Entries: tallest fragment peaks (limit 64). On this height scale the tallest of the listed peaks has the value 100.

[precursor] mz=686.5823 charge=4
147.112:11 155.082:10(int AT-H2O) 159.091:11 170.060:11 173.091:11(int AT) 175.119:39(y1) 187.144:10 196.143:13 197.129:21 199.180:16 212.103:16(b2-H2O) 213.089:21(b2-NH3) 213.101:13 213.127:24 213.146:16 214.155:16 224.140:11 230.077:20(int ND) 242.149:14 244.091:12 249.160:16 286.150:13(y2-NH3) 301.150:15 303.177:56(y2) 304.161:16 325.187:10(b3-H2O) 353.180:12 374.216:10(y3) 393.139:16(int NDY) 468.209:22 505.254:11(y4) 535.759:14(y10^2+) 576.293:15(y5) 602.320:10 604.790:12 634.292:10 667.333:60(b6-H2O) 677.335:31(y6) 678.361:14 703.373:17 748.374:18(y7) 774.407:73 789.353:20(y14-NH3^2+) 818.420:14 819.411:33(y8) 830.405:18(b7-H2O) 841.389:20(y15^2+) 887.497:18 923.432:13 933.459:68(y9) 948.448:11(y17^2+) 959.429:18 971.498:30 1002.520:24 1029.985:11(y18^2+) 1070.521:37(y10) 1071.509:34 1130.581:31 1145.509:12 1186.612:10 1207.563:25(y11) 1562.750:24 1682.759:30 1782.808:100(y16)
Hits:
  QTIINDYITSQQMHHNAATAMAQR | 99%
Elemental formula: C114H183N37O38S2
Theoretical neutral mass: 2742.2966 Da
Precursor mass error: +1.3 ppm
Intensity explained: 51%
Backbone bonds with an ion: 15 of 23
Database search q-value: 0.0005
Organism: Homo sapiens
Measured neutral mass: 2742.300 Da

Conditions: The sample comes from Homo sapiens. Sample details: material: cells; extract: streptavidin pull-down of biotinylated proteins. Proteolysis: trypsin. The data come from Q Exactive HF. Charge deconvolution was applied to those fragments whose charge was readable.